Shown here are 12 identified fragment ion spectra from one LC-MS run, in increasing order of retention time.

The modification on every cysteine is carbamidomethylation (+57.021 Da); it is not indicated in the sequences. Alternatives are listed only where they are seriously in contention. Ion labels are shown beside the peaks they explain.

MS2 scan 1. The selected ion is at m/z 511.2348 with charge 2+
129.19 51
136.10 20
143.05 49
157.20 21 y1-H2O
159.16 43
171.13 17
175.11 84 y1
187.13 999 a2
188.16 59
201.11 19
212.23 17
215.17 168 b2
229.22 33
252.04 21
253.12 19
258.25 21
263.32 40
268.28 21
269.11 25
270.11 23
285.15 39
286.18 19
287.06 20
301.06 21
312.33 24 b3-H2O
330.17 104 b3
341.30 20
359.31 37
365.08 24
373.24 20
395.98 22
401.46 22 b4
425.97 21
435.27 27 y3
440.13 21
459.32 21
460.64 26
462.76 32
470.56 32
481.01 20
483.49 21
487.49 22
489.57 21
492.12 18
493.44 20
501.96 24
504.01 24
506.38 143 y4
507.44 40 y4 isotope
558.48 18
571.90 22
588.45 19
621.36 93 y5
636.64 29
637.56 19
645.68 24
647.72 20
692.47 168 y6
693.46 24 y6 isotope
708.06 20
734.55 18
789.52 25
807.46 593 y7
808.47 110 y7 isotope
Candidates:
1. TLDADAMER - 0.99
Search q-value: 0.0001
Source protein: DNA-binding transcriptional regulator NtrC (glnG, A0A1S1P8H2)
Organism: Methylorubrum extorquens
Order not shown by the fragments: T1-L2, M7-E8

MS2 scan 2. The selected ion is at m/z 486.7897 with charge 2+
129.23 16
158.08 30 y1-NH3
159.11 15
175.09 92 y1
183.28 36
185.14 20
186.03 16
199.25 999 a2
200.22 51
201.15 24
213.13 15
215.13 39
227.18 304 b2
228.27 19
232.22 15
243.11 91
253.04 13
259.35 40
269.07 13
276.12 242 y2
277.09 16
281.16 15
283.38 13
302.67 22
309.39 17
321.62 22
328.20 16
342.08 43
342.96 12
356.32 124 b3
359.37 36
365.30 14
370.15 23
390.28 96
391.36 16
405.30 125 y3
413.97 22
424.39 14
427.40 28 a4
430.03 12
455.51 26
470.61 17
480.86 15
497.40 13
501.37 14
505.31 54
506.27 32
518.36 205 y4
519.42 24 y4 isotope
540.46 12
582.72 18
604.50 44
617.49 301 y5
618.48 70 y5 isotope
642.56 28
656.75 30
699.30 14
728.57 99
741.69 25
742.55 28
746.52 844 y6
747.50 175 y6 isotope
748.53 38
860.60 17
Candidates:
1. LIEVIETR - 0.99
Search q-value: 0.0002
Source protein: Shikimate kinase (aroK, A0A2N9ASR7)
Organism: Methylorubrum extorquens
Order not shown by the fragments: none

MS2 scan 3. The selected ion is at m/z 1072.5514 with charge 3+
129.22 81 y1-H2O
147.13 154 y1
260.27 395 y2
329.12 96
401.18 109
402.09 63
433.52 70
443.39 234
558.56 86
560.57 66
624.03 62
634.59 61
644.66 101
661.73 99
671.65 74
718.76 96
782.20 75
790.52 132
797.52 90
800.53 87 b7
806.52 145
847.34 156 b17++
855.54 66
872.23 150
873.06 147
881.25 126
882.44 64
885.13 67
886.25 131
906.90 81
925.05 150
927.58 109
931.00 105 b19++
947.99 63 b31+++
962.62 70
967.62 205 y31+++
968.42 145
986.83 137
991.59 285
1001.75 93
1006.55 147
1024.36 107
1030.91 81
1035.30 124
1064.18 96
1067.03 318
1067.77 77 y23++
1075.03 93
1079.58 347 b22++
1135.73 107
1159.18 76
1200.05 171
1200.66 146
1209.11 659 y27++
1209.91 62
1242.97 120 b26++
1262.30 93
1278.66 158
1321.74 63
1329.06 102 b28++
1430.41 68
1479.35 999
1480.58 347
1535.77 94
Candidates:
1. LSDELLEPGAGRPGSGRPAAPEASPAATGGADIK - 0.90
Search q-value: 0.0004
Order not shown by the fragments: L1-D3, E4-E7, P8-G11, R12-R17, P18-A19, A20-E22, A23-A26, A27-T28, G29-A31

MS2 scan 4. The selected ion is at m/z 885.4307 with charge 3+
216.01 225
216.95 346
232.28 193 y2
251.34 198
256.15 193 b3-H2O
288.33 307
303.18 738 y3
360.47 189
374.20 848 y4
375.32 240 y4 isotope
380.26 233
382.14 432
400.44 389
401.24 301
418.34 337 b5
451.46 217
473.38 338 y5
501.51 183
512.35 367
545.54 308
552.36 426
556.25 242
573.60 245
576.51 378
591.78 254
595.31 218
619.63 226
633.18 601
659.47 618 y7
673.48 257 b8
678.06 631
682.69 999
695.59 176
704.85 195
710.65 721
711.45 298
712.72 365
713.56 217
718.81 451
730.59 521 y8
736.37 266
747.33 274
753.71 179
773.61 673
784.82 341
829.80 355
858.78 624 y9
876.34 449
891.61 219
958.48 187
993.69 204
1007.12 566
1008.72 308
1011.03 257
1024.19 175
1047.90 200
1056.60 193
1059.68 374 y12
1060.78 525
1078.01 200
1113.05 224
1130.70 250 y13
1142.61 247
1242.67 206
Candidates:
1. ESGGSPGTVGGVSGPVGAAAGSGQADAVAAGR - 0.90
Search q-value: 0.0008
Source protein: Uncharacterized protein (KEC54_21510, A0AAX3WC83)
Organism: Methylorubrum extorquens
Order not shown by the fragments: E1-S5, P6-T8, V9-A19, G21-G23, D26-A27, G31-R32

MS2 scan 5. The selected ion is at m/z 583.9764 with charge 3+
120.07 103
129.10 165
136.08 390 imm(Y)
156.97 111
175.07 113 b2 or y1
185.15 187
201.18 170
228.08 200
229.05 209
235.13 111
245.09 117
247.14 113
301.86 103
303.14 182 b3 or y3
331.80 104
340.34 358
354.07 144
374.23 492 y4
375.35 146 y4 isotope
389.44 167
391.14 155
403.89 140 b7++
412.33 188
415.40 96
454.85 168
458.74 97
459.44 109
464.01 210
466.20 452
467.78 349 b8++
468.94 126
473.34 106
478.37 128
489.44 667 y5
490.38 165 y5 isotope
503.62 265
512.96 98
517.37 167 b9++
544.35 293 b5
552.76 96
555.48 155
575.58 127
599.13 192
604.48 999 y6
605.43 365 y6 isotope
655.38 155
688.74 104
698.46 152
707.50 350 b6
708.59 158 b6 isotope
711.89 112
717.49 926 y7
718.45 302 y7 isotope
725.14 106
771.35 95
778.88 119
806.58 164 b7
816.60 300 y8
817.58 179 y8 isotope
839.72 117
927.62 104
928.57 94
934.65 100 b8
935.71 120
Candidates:
1. SSKQIYVQVIDDAAGR - 0.99
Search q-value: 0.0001
Source protein: Large ribosomal subunit protein uL18 (rplR, A9W4S4)
Organism: Methylorubrum extorquens
Order not shown by the fragments: S1-I5, A13-R16

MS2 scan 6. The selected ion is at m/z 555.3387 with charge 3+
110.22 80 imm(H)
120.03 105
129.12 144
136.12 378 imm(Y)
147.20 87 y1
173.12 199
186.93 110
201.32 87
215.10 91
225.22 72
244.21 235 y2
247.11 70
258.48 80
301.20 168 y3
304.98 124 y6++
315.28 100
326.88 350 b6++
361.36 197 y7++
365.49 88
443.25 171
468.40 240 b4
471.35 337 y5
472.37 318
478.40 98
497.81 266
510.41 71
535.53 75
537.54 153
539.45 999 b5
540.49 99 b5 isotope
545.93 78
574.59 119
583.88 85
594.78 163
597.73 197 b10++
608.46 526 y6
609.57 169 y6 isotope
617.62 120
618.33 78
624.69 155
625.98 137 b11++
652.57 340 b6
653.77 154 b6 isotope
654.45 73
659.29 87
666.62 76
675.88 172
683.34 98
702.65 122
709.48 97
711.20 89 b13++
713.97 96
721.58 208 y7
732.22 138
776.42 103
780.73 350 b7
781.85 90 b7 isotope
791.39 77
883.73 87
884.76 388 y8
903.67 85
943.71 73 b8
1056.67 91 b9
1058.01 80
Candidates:
1. RVVIALQYIHGIGPK - 0.99
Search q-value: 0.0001
Source protein: Small ribosomal subunit protein uS13 (rpsM, A9W4R8)
Organism: Methylorubrum extorquens
Order not shown by the fragments: R1-I4

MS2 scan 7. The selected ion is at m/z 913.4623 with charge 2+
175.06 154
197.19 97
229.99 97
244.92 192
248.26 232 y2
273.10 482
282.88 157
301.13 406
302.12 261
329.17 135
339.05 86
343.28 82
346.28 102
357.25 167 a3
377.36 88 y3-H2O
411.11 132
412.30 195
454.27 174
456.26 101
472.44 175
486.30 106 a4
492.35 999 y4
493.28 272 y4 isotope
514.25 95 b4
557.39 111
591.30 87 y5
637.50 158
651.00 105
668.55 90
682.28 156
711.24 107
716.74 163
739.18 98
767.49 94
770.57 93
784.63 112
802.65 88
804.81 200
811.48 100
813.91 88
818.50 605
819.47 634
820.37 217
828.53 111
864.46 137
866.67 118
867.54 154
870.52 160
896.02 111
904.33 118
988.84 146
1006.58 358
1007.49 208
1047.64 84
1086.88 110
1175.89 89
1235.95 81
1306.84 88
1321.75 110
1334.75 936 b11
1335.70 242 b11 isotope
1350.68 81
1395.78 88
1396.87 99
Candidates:
1. VREEGVYCEIVPFTK - 0.90
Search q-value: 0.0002
Order not shown by the fragments: V1-E4, G5-I10, P12-F13, T14-K15

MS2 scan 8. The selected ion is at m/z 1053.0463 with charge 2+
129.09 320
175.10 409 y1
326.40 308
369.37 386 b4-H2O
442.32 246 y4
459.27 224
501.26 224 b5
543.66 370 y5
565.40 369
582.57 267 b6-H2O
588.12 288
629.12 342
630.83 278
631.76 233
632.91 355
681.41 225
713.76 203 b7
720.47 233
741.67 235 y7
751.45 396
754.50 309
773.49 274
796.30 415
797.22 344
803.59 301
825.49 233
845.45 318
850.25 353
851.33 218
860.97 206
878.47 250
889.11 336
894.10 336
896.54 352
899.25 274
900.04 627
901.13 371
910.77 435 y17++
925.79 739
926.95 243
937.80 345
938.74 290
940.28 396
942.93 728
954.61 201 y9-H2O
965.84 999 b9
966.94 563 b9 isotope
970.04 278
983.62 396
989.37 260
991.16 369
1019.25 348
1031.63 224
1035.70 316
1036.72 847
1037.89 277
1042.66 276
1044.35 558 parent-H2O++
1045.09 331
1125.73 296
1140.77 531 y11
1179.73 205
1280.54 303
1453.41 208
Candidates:
1. VDATNVIDHPACAVVTPIGR - 0.90
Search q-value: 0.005
Order not shown by the fragments: V1-A3, T4-N5, V6-I7, D8-H9, P10-A13, P17-G19

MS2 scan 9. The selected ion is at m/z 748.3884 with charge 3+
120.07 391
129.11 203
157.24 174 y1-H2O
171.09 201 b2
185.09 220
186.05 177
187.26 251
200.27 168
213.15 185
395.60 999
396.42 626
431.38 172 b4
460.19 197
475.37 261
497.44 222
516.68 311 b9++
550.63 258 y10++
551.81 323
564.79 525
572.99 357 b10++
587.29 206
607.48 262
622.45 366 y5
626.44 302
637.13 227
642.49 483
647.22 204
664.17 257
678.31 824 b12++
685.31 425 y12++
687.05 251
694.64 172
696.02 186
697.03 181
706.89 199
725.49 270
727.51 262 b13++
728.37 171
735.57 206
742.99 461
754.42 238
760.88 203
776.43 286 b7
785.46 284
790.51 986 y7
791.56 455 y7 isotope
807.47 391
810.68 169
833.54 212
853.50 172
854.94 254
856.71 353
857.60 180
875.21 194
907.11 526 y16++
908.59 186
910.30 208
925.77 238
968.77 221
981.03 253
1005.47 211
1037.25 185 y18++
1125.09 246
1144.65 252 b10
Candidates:
1. LGLM(+15.99)SEEVRLPLVPATEGCR - 0.99
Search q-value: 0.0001
Source protein: 4-hydroxy-tetrahydrodipicolinate synthase (dapA, A0AAX3WB87)
Organism: Methylorubrum extorquens
Order not shown by the fragments: L1-G2, L3-M4, S5-E7, P11-L12, P14-A15, T16-R20

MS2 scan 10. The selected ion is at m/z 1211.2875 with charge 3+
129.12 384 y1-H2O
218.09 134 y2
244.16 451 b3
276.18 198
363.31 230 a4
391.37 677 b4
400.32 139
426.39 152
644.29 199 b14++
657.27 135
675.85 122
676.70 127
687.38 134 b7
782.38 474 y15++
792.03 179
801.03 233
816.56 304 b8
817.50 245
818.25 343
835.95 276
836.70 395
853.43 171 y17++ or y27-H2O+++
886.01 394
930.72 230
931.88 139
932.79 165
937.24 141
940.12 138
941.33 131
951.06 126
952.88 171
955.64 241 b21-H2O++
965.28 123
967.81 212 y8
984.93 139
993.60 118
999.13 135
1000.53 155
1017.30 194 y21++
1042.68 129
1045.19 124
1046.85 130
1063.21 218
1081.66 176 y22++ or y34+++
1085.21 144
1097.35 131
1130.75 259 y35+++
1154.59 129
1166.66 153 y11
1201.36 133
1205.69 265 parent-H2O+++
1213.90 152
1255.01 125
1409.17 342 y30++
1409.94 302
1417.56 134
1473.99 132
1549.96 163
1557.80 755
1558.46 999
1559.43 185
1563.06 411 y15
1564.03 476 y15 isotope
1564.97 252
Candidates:
1. TAAFKPAEPGSASAAIEAVSAAAPDALGAAYKSEEIAK - 0.90
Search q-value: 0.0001
Order not shown by the fragments: T1-A3, K5-A7, P9-A14, A15-E17, A18-A23, P24-L27, G28-A30, Y31-I36, A37-K38

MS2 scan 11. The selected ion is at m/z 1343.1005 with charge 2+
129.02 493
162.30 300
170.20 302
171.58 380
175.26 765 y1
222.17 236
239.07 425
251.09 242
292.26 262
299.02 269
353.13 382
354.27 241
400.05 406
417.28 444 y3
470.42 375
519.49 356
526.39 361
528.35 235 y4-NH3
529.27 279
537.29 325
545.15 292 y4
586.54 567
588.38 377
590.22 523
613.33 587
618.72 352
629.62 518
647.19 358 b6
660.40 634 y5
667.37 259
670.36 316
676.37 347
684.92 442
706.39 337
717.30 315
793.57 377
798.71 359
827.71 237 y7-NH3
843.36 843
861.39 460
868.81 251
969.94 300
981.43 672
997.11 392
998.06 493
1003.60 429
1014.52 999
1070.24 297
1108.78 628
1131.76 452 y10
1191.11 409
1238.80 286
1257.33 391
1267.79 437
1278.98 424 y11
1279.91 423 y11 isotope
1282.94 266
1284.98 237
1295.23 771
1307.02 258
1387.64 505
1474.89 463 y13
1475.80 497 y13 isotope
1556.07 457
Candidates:
1. TENGNMGFEACPVFSEAALDQIER - 0.90
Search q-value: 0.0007
Order not shown by the fragments: T1-M6, G7-C11, P12-V13, S15-L19, I22-E23

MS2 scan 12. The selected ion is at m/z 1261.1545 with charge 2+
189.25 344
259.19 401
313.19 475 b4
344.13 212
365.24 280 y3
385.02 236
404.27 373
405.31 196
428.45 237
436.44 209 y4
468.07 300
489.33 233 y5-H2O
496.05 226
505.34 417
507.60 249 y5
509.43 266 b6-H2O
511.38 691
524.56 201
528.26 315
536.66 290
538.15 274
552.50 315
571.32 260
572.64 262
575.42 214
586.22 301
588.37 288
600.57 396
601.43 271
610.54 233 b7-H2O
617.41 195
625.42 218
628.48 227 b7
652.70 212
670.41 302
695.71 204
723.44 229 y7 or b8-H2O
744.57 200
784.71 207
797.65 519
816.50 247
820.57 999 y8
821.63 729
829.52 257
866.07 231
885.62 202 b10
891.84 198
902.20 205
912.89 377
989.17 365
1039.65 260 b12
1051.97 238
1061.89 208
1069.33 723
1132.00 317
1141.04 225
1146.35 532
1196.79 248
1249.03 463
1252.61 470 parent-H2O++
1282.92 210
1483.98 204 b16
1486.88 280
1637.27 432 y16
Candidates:
1. AAGLVDTLSGPGPFTVFAPTDAAFAK - 0.90
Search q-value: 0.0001
Order not shown by the fragments: A1-L4, V5-T7, L8-G10, P11-G12, P13-V16, F17-A18, P19-D21, F24-K26

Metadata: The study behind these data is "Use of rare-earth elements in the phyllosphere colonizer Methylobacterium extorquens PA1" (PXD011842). The sample material stems from Methylorubrum extorquens PA1. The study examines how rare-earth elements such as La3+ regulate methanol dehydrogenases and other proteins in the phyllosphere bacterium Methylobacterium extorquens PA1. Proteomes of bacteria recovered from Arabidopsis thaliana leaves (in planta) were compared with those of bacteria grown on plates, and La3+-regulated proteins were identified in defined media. The proteins were cleaved with trypsin. The peptide ions were fragmented by HCD; the mass spectrometer was Orbitrap Fusion. Low-resolution MS/MS; allow 0.5 m/z on fragment masses.